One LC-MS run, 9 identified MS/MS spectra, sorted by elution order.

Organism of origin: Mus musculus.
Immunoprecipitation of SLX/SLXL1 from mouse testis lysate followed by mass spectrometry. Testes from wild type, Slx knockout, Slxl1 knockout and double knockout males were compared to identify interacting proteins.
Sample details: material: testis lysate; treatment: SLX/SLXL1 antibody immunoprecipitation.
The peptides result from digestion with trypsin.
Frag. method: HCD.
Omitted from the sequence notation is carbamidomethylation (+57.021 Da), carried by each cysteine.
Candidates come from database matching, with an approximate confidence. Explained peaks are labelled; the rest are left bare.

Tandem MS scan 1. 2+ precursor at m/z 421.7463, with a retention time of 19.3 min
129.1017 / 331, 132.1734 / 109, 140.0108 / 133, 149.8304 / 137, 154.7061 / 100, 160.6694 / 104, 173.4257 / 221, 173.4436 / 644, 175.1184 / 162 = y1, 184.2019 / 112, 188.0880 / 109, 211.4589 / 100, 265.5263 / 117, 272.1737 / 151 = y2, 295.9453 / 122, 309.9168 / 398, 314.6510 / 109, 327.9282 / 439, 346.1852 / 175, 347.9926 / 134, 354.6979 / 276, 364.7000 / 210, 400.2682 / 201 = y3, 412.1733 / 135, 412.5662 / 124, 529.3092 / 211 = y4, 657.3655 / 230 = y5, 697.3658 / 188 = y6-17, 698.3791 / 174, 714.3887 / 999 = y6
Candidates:
1. KGQEKPR	firm, 99%

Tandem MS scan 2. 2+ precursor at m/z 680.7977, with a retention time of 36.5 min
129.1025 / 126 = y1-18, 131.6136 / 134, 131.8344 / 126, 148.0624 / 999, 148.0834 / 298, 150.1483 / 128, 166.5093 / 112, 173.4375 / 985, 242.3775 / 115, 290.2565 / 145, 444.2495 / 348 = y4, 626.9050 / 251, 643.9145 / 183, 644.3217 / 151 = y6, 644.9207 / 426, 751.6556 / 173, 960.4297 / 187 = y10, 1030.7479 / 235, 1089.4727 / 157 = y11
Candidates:
1. DGVEDGGSAEPAEK	good, 90%

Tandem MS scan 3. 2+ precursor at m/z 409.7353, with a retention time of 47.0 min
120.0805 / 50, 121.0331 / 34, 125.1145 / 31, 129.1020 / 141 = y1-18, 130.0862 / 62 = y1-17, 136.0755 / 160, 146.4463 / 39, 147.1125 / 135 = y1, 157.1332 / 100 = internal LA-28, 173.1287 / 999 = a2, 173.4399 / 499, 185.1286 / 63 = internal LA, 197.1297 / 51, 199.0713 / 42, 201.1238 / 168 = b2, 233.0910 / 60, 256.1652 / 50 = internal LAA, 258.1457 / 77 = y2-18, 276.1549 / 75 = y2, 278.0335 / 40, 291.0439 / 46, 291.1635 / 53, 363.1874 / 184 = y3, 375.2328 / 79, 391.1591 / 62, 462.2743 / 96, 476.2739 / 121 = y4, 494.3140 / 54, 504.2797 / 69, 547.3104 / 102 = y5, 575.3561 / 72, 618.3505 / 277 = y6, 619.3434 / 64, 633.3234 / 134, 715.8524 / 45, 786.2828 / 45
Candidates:
1. SLAALSEK	firm, 99%

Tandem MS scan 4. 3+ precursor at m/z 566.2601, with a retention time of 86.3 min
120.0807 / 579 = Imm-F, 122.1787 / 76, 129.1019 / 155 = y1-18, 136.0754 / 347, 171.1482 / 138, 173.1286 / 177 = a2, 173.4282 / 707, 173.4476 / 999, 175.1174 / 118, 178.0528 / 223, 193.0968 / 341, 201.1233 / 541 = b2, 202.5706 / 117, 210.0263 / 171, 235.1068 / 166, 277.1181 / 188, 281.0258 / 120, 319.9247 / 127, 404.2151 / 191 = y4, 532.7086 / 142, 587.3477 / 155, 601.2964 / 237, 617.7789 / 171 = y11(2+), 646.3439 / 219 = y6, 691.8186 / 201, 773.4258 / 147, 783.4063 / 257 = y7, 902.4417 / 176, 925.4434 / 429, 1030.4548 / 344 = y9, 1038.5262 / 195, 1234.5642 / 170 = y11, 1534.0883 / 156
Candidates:
1. LSDFGFSCHLEAGEK	good, 90%

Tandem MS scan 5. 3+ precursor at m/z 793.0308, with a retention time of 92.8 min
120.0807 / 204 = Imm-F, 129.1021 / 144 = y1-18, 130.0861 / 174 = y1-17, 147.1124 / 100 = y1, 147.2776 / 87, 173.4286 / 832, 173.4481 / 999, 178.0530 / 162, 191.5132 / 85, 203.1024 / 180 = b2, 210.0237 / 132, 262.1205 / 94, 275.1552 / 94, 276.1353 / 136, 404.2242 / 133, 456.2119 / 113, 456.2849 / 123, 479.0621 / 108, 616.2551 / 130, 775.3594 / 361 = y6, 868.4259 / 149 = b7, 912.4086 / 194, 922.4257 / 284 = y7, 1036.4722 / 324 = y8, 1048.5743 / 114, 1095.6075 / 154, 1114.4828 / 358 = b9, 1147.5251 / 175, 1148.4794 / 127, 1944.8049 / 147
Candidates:
1. TTFQKFDMDVQNFNEQQEK	good, 90%

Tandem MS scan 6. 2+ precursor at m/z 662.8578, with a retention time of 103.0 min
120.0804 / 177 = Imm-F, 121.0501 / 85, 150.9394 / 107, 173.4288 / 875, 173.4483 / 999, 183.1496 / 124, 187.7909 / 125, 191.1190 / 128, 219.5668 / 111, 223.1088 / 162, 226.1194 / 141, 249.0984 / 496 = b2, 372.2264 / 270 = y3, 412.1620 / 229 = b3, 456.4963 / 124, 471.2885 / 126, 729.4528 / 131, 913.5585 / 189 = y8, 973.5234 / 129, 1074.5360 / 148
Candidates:
1. [Gln->pyro-Glu]-QHYPIFLAPQK	good, 90%

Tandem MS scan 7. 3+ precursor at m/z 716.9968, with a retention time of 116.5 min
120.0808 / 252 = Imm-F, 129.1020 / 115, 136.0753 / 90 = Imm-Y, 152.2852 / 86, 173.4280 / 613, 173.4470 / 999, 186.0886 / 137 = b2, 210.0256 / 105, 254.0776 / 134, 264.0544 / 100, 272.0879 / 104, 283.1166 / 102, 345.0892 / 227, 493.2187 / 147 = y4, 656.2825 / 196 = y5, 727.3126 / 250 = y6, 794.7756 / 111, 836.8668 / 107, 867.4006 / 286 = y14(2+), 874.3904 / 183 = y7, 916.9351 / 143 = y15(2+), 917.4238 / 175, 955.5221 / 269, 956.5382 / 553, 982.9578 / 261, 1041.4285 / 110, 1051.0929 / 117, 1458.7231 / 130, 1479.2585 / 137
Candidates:
1. ANMVWRPDTGFFAYTCGR	good, 90%

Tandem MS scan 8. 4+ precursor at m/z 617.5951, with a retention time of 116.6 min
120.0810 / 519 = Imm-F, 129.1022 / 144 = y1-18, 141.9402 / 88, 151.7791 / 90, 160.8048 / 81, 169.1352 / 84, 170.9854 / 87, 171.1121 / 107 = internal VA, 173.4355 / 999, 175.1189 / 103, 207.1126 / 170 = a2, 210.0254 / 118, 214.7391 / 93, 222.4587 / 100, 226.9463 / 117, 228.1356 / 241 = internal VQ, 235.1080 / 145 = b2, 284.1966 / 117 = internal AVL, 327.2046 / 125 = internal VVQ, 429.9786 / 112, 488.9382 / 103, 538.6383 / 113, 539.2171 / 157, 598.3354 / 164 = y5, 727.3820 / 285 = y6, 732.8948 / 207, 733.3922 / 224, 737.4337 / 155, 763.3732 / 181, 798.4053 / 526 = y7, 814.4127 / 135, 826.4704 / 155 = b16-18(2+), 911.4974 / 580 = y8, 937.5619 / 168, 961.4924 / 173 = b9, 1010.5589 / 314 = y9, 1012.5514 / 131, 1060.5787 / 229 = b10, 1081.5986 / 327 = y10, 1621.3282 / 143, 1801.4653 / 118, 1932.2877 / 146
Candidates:
1. FSTSVKPDVVVQVAVLAENSHIK	good, 90%

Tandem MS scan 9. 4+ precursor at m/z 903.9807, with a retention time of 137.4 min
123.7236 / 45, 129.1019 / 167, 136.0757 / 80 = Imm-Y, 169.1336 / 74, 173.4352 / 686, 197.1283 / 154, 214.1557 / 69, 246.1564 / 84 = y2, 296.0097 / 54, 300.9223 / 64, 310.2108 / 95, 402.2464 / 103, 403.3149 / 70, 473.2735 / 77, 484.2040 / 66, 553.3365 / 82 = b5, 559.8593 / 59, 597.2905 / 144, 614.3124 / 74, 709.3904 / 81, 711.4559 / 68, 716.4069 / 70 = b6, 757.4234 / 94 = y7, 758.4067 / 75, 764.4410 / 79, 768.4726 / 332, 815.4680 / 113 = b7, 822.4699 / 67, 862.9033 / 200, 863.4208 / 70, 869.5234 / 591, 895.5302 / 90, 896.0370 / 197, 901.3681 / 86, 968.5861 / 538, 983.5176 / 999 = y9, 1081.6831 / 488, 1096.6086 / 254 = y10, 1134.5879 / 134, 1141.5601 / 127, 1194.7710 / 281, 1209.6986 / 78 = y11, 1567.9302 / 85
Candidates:
1. KDPVLYVYQLLDDYKEGNLHIIPETPLAEAR	good, 90%
Likely co-fragmented peptide: QLDSGLLLVTGPLVINR, charge 2, m/z 904.54; its peaks: 402.25: y3, 614.31: b6, 711.46: y6, 768.47: y7, 869.52: y8, 968.59: y9, 1081.68: y10